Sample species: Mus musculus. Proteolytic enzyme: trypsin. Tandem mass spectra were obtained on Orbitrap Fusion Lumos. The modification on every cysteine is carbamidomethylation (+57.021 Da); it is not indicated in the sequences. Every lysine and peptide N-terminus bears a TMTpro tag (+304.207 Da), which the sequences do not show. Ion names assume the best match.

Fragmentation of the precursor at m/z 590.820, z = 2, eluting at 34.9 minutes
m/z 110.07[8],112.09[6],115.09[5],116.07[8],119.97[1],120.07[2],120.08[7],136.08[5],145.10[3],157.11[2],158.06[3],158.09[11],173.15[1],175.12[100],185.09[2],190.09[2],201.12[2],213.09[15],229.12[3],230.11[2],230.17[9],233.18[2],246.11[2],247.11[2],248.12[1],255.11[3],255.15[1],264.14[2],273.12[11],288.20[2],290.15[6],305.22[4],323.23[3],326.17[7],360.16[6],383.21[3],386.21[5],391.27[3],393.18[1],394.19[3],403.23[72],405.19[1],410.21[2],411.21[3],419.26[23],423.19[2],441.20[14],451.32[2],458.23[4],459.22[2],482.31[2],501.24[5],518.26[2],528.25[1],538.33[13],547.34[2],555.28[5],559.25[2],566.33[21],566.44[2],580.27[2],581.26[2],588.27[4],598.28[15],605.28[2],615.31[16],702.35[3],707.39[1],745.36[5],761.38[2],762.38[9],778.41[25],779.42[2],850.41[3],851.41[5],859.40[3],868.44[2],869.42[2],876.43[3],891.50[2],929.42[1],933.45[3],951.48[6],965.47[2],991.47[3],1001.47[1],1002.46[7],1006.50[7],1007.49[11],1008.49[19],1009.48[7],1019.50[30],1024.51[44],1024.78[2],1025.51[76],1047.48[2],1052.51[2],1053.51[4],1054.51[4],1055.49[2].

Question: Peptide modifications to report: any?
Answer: None.

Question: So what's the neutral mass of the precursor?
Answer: 1179.625 Da [(m/z − 1.00728) × 2].

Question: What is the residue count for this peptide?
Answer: 7 residues in total.

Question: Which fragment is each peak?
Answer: y(1) +R = 175.12, y(2) +D = 290.15, y(3) +L = 403.23, y(4) +D = 518.26, y(5) +P = 615.31, y(6) +F = 762.38, b(1) +N = 419.26, b(2) +F = 566.33, b(4) +PD = 778.41, b(5) +L = 891.50, y(1)-18 = 157.11, y(1)-17 = 158.09, y(2)-17 = 273.12, y(3)-17 = 386.21, y(4)-17 = 501.24, y(5)-17 = 598.28, y(6)-17 = 745.36, b(4)-17 = 761.38, a(1) = 391.27, a(2) = 538.33, int(PD-28) = 185.09, int(DL-28) = 201.12, int(PD) = 213.09, int(DL) = 229.12, int(PDL) = 326.17, int(FPD) = 360.16, int(PDLD) = 441.20, imm R-17 = 112.09, imm F = 120.08, intact tag = 305.22

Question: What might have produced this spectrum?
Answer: NFPDLDR (high)